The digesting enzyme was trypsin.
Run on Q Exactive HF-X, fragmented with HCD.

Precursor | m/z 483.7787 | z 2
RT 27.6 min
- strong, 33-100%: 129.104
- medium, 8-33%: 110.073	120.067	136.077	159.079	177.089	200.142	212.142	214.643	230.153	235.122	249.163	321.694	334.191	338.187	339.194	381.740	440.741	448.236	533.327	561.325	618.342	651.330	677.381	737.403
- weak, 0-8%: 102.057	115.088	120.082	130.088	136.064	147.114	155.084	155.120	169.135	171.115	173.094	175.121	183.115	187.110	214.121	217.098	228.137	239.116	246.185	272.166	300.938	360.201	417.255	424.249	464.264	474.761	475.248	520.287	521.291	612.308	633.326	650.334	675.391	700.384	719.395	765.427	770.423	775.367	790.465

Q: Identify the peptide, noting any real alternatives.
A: TKPHVNIGT 98%

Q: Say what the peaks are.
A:
* 120.067 = y1
* 177.089 = y2
* 737.403 = y7
* 230.153 = b2
* 464.264 = b4
* 677.381 = b6
* 339.194 = b6^2
* 790.465 = b7
* 424.249 = b8^2
* 102.057 = y1-18
* 159.079 = y2-18
* 272.166 = y3-18
* 719.395 = y7-18
* 360.201 = y7-18^2
* 212.142 = b2-18
* 334.191 = internal PHV
* 448.236 = internal PHVN
* 561.325 = internal PHVNI
* 618.342 = internal PHVNIG
* 110.073 = imm(H)

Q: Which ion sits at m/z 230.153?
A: Identity of m/z 230.153: b2 - the first 2 residues (TK), charge 1+.